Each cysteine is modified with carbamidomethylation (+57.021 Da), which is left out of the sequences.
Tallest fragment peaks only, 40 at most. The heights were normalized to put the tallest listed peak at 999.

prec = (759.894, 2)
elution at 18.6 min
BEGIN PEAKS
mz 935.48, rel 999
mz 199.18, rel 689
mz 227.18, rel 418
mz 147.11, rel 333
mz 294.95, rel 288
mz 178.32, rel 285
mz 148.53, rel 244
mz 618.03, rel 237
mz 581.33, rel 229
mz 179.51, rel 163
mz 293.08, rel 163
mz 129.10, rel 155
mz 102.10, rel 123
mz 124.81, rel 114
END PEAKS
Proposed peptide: ILENNPEQYTAVK
Confidence in the match: highly likely
Formula: C67H107N17O23; Calculated mass: 1517.7726 Da; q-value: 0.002; Neutral mass: 1517.773 Da; Stretches of unproven order: E3-N5, P6-Q8, Y9-V12
Annotation:
147.11  y1
581.33  y5
935.48  y8
227.18  b2
129.10  y1-H2O
199.18  a2

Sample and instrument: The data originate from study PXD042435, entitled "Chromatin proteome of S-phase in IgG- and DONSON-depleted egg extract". The sample derives from Xenopus laevis. The sample: material: egg extract replicating chromatin; fraction: band 06. Digest: trypsin. Mass spectrometer: Orbitrap Fusion Lumos.